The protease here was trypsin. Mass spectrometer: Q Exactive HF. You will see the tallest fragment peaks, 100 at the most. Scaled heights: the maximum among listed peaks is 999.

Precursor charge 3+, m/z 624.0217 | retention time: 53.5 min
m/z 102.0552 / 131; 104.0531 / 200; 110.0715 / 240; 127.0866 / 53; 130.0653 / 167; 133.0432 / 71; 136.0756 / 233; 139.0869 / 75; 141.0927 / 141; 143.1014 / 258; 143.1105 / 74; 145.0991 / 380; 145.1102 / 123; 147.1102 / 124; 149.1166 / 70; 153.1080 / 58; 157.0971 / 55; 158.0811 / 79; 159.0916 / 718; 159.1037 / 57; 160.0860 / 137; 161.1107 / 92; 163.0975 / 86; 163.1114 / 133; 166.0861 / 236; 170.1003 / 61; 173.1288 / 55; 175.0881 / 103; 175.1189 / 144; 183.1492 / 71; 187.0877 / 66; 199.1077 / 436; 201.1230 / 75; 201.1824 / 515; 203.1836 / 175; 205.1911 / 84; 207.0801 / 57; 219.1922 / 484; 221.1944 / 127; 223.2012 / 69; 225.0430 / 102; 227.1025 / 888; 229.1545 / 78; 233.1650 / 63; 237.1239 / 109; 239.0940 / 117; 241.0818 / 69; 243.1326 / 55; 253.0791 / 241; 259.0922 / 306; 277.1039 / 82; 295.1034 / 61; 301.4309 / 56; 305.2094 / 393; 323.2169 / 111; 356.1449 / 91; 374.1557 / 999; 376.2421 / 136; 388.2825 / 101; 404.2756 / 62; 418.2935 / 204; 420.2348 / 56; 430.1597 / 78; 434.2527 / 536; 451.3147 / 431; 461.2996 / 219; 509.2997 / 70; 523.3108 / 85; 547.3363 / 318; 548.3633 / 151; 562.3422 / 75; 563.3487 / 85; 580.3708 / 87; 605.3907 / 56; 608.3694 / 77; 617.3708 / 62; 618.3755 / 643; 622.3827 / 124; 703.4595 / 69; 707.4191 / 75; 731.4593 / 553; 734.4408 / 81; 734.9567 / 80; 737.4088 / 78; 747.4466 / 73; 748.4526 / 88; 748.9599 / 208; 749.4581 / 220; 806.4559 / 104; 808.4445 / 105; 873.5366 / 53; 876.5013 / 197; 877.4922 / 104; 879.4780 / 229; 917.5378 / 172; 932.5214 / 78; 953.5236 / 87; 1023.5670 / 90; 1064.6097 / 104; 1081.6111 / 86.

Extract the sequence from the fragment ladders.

The precursor ion at m/z 624.0217 carries charge 3+, so its neutral mass is 1869.043 Da.

y ions: C-terminus first, starting mass water plus a proton (19.018):
y2 277.1039: +258.0861 = a mass that would fit E + E
y3 374.1557: +97.0518 = P
y4 806.4559: +432.3002 = K(+304.21)
y5 953.5236: +147.0677 = F
Interval from the last y ion to the full peptide (MH+): 916.53 = a gap that this step does not resolve

b series | from N-terminus | start H+ (1.007):
b1 434.2527: +433.2454 = E with the terminal +304.21
b2 547.3363: +113.0836 = L/I
b3 618.3755: +71.0392 = A
b4 731.4593: +113.0838 = L/I
b5 917.5378: +186.0785 = W
b6 1064.6097: +147.0719 = F

Reading, N- to C-terminus: (itraq8)-ELALWFK(itraq8)P{258.0861} (unresolved stretches are given as masses). I and L are not distinguished.

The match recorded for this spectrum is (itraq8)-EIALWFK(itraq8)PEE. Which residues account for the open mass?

EE weighs 258.085, for the gap of 258.0861.
Its calculated mass is 1869.050 Da, and the precursor gives 1869.043.

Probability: 99%
Ions assigned:
102.0552,immonium E
159.0916,immonium W
259.0922,y2-H2O
277.1039,y2
356.1449,y3-H2O
374.1557,y3
434.2527,b1
547.3363,b2
618.3755,b3
731.4593,b4
748.9599,b7^2
749.4581,b7^2 13C
806.4559,y4
917.5378,b5
953.5236,y5
1064.6097,b6